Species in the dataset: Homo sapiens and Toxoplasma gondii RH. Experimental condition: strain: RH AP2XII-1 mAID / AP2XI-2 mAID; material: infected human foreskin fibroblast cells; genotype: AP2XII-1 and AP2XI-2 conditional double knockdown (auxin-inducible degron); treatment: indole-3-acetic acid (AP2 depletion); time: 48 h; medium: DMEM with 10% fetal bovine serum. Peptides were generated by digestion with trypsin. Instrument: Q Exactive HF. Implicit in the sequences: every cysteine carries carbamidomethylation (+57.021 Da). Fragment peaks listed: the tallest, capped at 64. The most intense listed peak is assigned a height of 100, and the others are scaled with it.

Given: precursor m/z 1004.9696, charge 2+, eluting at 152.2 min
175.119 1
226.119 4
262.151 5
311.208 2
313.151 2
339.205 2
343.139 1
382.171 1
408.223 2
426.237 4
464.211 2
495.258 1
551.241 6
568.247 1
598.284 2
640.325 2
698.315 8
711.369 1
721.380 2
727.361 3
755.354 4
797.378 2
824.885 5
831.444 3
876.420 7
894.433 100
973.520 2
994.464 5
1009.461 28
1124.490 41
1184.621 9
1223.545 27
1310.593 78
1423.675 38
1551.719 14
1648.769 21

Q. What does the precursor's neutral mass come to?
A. 2007.925 Da, calculated as (m/z − 1.00728) × 2.

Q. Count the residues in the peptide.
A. The peptide is 19 residues long.

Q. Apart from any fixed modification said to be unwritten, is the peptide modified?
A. No modifications to list.

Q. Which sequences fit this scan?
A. WSSPGALSVDDPVFSSDSR, probability 0.99

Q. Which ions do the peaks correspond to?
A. 894.433 = y8, 1310.593 = y12, 1124.490 = y10, 1423.675 = y13, 1009.461 = y9, 1223.545 = y11, 1648.769 = y16, 1551.719 = y15, 698.315 = y6, 876.420 = y8-H2O, 551.241 = y5, 824.885 = y16++, 262.151 = y2, 226.119 = internal PGA, 426.237 = internal PGALS, 797.378 = y7, 339.205 = internal PGAL, 313.151 = internal SPGA, 464.211 = y4, 343.139 = b3-H2O, 175.119 = y1, 568.247 = b6-H2O

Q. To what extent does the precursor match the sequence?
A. Computed m/z 1004.9660, giving +3.6 ppm error.

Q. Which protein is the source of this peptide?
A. CS domain-containing protein (TGVEG_290730, V4ZP12, Toxoplasma gondii), residues 242 to 260 (shared; other genes: 1).

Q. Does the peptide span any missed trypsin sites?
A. Count: 0.

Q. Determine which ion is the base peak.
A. What appears at m/z 894.433 is y8, namely the last 8 residues (PVFSSDSR), charge 1+.